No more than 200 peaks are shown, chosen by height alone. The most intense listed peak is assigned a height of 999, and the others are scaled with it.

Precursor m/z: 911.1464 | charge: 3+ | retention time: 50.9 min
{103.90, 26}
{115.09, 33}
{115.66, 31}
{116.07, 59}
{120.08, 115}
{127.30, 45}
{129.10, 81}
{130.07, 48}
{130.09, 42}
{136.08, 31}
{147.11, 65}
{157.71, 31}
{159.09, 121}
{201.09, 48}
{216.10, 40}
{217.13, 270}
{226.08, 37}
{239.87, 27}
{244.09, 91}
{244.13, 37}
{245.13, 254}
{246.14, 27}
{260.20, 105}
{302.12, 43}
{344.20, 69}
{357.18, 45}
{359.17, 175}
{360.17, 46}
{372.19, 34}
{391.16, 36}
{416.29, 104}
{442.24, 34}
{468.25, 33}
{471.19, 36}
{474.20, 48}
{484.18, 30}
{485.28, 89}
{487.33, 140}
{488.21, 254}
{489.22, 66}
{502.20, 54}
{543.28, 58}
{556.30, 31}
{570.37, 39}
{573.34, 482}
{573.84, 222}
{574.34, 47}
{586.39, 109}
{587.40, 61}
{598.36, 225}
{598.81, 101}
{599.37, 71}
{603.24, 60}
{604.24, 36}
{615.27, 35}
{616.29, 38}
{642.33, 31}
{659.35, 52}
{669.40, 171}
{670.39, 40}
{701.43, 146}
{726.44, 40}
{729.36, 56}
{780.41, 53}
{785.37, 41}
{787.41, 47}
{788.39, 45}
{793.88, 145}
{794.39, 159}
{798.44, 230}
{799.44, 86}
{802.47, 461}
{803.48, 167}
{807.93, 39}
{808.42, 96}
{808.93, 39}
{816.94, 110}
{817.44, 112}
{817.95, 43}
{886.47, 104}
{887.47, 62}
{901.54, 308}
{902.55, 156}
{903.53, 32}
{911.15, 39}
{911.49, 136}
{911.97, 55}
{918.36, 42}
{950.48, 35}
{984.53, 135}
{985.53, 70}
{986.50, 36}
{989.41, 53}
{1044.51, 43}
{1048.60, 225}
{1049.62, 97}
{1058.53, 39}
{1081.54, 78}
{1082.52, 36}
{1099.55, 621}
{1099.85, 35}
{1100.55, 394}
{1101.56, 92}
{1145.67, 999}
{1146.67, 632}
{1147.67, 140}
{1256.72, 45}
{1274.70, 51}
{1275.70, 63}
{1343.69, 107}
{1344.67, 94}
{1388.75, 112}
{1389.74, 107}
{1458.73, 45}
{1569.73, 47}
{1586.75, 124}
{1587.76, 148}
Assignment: KDQLLAEWDPFNEPFVTDVAGVIK, probability 99%
Mods: none
Formula: C127H191N29O38
Theoretical neutral mass: 2730.3905 Da
Cleavages seen: 21 of 23
Protein match: DNA-directed RNA polymerase subunit beta' (rpoC, A0A4P6HIE3)
Observed mass: 2730.417 Da
Residues whose order the peaks leave open: K1-D2, G21-V22
Assigned peaks: {"120.08": "immonium F", "129.10": "y1-H2O", "130.09": "y1-NH3", "147.11": "y1", "159.09": "immonium W", "201.09": "internal AE", "216.10": "internal DQ-CO", "217.13": "internal PF-CO", "244.09": "internal DQ", "244.13": "b2", "245.13": "internal PF", "260.20": "y2", "302.12": "internal WD", "344.20": "a3", "357.18": "internal DQL", "359.17": "internal PFN", "372.19": "b3", "416.29": "y4", "468.25": "b4-NH3", "474.20": "internal DPFN", "485.28": "b4", "487.33": "y5", "488.21": "internal PFNE", "489.22": "internal PFNE 13C", "502.20": "internal AEWD", "570.37": "a5", "573.34": "y11²⁺", "573.84": "y11²⁺ 13C", "574.34": "y11²⁺ 13C2", "586.39": "y6", "598.36": "b5", "598.81": "b10²⁺", "599.37": "b5 13C", "659.35": "internal PFVTDV", "669.40": "b6", "670.39": "b6 13C", "701.43": "y7", "729.36": "b12²⁺", "785.37": "b13-NH3²⁺", "793.88": "b13²⁺", "798.44": "b7", "802.47": "y8", "803.48": "y8 13C", "807.93": "y15-H2O²⁺", "808.42": "y15-NH3²⁺", "816.94": "y15²⁺", "817.44": "y15²⁺ 13C", "817.95": "y15²⁺ 13C2", "901.54": "y9", "902.55": "y9 13C", "911.15": "precursor³⁺", "984.53": "b8", "985.53": "b8 13C", "1048.60": "y10", "1049.62": "y10 13C", "1058.53": "y19-H2O²⁺", "1081.54": "b9-H2O", "1082.52": "b9-NH3", "1099.55": "b9", "1100.55": "b9 13C", "1101.56": "b9 13C2", "1145.67": "y11", "1146.67": "y11 13C", "1147.67": "y11 13C2", "1274.70": "y12", "1275.70": "y12 13C", "1343.69": "b11", "1388.75": "y13", "1569.73": "b13-NH3", "1586.75": "b13", "1587.76": "b13 13C"}

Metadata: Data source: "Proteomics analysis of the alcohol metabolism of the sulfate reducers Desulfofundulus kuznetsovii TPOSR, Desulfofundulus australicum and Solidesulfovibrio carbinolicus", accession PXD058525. Sample conditions: material: cells; genotype: wild type; treatment: electron donor: methanol; dose: 20 mM; medium: sulfate basal medium with cobalt and vitamin B12; time: mid-exponential phase. Protein digestion was performed with trypsin. Spectra from Orbitrap Exploris 480, fragmentation method HCD.